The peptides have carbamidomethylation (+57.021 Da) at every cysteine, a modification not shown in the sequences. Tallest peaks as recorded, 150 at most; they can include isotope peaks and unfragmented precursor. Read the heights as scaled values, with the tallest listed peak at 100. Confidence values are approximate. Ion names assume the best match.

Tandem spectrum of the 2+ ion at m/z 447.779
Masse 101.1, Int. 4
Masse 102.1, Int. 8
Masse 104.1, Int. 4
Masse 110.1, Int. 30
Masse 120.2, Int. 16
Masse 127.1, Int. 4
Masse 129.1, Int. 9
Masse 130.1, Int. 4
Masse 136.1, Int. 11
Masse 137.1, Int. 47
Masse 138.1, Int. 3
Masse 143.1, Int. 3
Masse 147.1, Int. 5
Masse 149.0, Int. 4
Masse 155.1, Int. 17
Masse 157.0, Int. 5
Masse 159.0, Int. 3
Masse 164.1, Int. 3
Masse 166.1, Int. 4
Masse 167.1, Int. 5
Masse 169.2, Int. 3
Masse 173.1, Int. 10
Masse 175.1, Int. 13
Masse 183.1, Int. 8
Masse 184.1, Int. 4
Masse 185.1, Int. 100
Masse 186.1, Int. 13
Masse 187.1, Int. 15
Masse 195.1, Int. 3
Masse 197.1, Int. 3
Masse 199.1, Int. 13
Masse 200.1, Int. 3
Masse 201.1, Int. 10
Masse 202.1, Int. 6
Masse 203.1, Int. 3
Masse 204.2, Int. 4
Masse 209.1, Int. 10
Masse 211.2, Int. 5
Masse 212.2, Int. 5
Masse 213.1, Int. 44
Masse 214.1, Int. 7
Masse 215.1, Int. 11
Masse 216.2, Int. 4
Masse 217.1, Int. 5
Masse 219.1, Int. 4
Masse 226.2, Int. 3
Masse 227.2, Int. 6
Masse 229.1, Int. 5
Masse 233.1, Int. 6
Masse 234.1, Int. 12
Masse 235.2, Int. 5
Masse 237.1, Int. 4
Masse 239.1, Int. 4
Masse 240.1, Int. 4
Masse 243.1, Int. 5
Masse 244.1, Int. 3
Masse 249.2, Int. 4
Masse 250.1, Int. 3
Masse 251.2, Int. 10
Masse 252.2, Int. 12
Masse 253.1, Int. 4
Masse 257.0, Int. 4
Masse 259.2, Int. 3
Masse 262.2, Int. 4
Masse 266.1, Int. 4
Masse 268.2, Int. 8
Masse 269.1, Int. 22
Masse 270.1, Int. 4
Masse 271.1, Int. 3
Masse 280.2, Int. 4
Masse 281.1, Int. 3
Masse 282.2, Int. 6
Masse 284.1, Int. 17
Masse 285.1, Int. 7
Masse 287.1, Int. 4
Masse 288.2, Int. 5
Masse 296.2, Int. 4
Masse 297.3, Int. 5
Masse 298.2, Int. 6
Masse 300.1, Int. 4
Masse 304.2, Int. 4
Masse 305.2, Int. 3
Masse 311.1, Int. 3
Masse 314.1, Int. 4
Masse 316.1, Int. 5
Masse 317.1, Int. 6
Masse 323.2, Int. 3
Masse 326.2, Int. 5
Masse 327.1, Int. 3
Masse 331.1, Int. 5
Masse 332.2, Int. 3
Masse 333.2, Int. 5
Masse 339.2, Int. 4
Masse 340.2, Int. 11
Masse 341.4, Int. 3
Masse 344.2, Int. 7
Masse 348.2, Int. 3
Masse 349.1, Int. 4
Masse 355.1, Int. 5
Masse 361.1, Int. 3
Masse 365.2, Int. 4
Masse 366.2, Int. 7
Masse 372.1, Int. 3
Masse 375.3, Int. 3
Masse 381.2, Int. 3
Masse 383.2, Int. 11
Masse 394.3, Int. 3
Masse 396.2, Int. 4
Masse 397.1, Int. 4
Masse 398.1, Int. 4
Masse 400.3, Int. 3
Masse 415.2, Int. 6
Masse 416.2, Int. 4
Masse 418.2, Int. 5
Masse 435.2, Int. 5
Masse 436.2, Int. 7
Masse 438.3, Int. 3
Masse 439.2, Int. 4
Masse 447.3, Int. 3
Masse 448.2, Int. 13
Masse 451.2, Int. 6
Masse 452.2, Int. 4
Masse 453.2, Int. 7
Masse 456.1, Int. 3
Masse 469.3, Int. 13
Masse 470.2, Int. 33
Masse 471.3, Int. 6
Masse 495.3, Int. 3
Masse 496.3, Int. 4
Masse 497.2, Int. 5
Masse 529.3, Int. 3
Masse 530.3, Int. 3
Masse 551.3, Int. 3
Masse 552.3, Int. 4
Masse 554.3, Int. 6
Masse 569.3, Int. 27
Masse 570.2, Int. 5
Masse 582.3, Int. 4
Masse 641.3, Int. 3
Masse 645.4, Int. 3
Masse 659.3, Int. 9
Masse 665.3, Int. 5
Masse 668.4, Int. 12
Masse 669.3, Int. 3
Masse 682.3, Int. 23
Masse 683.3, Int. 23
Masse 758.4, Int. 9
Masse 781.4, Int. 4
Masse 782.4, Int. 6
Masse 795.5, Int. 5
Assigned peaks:
ion	m/z
y1+	155.1
y2+	269.1
y3+	383.2
y4+	470.2
y5+	569.3
y6+	682.3
y7+	795.5
b2+	213.1
b3+	326.2
y1-H2O+	137.1
y2-H2O+	251.2
y2-NH3+	252.2
b2-H2O+	195.1
a2+	185.1
a3+	298.2
y4+ 13C	471.3
y5+ 13C	570.2
Candidates, best first:
- VLIVSNNK[Label:13C(6)15N(2)] (99%)
Theoretical neutral mass: 893.5426 Da
Intensity explained: 33%
Bond coverage: 7 of 7
Residues the ladder does not order: none

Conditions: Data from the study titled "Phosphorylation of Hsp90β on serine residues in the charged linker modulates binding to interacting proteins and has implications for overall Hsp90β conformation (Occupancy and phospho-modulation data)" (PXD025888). Organism(s): Homo sapiens. Acquisition instrument: Orbitrap Fusion. The fragment scans are low resolution (about ±0.5 m/z).